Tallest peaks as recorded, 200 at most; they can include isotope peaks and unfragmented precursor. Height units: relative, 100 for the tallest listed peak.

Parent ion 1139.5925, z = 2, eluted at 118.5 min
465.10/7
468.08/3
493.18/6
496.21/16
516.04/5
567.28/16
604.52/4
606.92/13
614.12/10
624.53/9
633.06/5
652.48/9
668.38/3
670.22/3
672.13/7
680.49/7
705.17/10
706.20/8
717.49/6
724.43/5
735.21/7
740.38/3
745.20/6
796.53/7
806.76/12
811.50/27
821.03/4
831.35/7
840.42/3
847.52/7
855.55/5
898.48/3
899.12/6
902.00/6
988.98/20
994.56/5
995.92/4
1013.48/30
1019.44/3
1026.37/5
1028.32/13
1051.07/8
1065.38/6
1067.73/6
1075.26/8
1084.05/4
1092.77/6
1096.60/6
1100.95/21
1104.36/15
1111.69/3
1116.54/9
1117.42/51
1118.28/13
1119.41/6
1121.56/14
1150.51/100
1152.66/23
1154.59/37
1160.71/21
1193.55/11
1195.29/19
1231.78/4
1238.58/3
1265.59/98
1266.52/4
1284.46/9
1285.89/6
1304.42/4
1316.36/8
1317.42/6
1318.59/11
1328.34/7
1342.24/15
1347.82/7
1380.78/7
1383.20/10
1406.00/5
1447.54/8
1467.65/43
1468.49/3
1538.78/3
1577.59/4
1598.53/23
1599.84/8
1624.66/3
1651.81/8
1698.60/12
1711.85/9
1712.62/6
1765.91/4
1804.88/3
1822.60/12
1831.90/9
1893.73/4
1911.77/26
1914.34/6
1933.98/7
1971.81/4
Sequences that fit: {"[TMT6plex]-HEALMSDLSAYGSSIQALR": "99%"}
Chemical formula: C95[13C]4H161N26[15N]O32S
Measured neutral mass: 2277.170 Da
Peak annotations: b2 = 496.21, b3 = 567.28, a4 = 652.48, b5 = 811.50, y8 = 831.35, b6 = 898.48, y9 = 994.56, b7 = 1013.48, y11 = 1152.66, y12 = 1265.59, b10 = 1284.46, y13 = 1380.78, b11 = 1447.54, y14 = 1467.65, y14 isotope = 1468.49, y16 = 1711.85, y17-NH3 = 1765.91, y18 = 1911.77

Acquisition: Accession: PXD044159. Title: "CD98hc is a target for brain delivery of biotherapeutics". The sample comes from Homo sapiens. Peptides were produced with trypsin as the protease. Measured on Orbitrap Fusion (CID). MS2 resolution: low (0.5 m/z tolerance).